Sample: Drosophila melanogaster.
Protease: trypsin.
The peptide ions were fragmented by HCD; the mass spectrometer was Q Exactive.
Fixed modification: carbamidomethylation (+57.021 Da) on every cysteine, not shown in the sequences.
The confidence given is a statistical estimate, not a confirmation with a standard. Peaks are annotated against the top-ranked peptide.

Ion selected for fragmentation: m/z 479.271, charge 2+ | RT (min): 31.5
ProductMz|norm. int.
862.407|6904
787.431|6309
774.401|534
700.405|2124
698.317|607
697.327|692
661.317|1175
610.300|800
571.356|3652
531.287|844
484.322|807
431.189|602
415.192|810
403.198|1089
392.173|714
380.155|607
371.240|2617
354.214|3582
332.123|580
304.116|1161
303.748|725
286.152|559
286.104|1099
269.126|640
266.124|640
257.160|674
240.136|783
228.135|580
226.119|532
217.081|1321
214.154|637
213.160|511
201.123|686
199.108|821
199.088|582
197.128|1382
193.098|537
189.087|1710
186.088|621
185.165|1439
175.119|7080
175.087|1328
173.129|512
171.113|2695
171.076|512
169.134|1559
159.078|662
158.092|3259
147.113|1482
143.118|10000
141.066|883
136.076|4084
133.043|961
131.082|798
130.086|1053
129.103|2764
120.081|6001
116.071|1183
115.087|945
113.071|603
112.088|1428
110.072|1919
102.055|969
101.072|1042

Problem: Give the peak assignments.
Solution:
175.12 y1 +R
371.24 y3 +PV
484.32 y4 +L
571.36 y5 +S
700.41 y6 +E
787.43 y7 +S
171.11 b2 +AV
158.09 y1-NH3
257.16 y2-NH3
354.21 y3-NH3
240.14 b3-H2O
143.12 a2
169.13 int. PV-CO
173.13 int. SL-CO
189.09 int. SE-CO
197.13 int. PV
201.12 int. SL
217.08 int. SE
286.10 int. SES-H2O
304.12 int. SES
102.06 imm(E)
112.09 imm(R-NH3)

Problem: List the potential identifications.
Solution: AVSESLPVR, confident

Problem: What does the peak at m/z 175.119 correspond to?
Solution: m/z 175.119 is labelled y1, which refers to the last residue (R), charge 1+.

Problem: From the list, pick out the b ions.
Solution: b2.

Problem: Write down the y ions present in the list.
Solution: y1, y3, y4, y5, y6 and y7.

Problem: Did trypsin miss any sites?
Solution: None present.